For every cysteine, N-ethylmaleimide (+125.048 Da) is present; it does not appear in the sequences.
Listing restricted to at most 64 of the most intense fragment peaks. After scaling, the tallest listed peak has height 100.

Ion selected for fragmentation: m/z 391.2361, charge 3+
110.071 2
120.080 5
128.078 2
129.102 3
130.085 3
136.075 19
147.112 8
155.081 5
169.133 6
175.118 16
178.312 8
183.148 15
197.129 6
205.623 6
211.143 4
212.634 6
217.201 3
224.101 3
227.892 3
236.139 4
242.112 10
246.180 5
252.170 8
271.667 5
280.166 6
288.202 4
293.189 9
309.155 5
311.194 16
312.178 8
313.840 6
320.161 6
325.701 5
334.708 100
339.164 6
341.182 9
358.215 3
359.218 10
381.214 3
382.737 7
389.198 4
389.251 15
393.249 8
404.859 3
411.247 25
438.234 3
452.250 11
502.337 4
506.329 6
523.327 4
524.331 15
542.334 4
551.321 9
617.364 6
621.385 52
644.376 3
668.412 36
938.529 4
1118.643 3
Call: VPGSPIPIVHR - 99%
Theoretical neutral mass: 1170.6873 Da | Mass error: -0.7 ppm | Intensity explained: 36% | Bonds covered: 9 of 10
Marked peaks:
110.071 2 imm. H
120.080 5 unknown
128.078 2 unknown
129.102 3 unknown
130.085 3 unknown
136.075 19 unknown
147.112 8 unknown
155.081 5 unknown
169.133 6 a2
175.118 16 y1
178.312 8 unknown
183.148 15 unknown
197.129 6 b2
205.623 6 unknown
211.143 4 unknown
212.634 6 unknown
217.201 3 unknown
224.101 3 internal-PGS-H2O
227.892 3 unknown
236.139 4 b3-H2O
242.112 10 internal-PGS
246.180 5 unknown
252.170 8 unknown
271.667 5 unknown
280.166 6 unknown
288.202 4 unknown
293.189 9 unknown
309.155 5 unknown
311.194 16 y5^2
312.178 8 y2
313.840 6 unknown
320.161 6 unknown
325.701 5 unknown
334.708 100 unknown
339.164 6 internal-PGSP
341.182 9 b4
358.215 3 y10^3
359.218 10 unknown
381.214 3 unknown
382.737 7 unknown
389.198 4 unknown
389.251 15 unknown
393.249 8 unknown
404.859 3 unknown
411.247 25 y3
438.234 3 b5
452.250 11 internal-PGSPI
502.337 4 unknown
506.329 6 unknown
523.327 4 a6
524.331 15 y4
542.334 4 unknown
551.321 9 b6
617.364 6 unknown
621.385 52 y5
644.376 3 unknown
668.412 36 unknown
938.529 4 unknown
1118.643 3 unknown

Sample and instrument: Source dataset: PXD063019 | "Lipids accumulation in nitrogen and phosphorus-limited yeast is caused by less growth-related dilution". The study covers Yarrowia lipolytica and Rhodotorula toruloides. Experimental condition: strain: IFO0880; material: cells; method: label-free data-dependent acquisition, Orbitrap Fusion Lumos. The peptides come from proteins digested with trypsin. Fragmentation: HCD.